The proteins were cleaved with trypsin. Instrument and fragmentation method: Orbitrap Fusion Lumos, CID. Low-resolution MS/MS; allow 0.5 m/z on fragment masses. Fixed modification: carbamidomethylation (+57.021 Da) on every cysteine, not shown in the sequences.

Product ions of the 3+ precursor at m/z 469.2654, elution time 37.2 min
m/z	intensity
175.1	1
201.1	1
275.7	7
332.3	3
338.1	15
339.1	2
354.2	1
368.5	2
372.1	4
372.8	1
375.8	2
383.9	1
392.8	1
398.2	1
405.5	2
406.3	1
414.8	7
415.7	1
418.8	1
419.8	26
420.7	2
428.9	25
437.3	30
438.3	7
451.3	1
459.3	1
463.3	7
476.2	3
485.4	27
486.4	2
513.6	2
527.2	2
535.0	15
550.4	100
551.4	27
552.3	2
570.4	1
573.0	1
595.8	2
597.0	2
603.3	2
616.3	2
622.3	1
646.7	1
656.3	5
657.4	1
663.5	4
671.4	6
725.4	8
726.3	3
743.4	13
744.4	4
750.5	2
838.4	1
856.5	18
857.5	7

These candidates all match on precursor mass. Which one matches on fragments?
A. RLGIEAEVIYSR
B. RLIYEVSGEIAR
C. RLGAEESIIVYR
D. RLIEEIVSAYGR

C, that is, RLGAEESIIVYR. Tally of matched b and y ions: 5 for A, 4 for B, 19 for C and 2 for D.

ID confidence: almost certain
Fragment matches: 550.4 y4, 437.3 y3, 551.4 y4 13C, 485.4 b9 2+, 419.8 b8-H2O 2+, 428.9 b8 2+, 856.5 b8, 535.0 b10 2+, 338.1 y2, 743.4 b7, 725.4 b7-H2O, 275.7 y4 2+, 438.3 y3 13C, 463.3 precursor-H2O 3+, 857.5 b8 13C, 656.3 b6, 663.5 y5, 372.1 b7 2+, 744.4 b7 13C, 332.3 y5 2+, 527.2 b5, 750.5 y6, 657.4 b6 13C